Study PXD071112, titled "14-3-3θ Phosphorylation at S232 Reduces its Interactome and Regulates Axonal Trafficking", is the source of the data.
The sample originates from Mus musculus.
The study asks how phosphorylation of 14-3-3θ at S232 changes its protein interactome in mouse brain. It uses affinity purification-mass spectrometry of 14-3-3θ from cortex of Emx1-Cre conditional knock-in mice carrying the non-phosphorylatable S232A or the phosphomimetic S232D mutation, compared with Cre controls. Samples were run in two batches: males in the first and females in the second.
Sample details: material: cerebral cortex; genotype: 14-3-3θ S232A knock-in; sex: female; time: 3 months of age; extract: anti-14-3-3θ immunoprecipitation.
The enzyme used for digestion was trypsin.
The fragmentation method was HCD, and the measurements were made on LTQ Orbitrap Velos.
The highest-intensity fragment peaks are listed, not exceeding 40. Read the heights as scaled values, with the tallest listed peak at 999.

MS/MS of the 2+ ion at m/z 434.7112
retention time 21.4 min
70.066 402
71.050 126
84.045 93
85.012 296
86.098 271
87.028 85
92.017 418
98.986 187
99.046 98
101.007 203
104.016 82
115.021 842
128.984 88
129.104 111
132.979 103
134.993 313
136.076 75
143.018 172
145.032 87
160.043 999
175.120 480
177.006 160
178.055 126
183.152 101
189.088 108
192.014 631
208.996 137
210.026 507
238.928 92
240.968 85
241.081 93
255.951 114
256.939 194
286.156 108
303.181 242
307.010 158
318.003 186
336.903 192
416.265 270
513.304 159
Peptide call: (-17.03)-QEDPLQR [firm]
PTMs: cyclisation to pyroglutamate on the N-terminus
Chemical formula: C36H57N11O14
Calculated monoisotopic mass: 867.4086 Da
Mass error: -0.9 ppm
Matched intensity: 23%
Bond coverage: 5 of 6
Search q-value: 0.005
Organism: Mus musculus
Neutral mass: 867.408 Da
Annotation: {"y1": 175.120, "P immonium": 70.066, "L/I immonium": 86.098, "y3": 416.265, "y2": 303.181, "y4": 513.304, "y2-17": 286.156, "a1": 84.045, "b2": 241.081}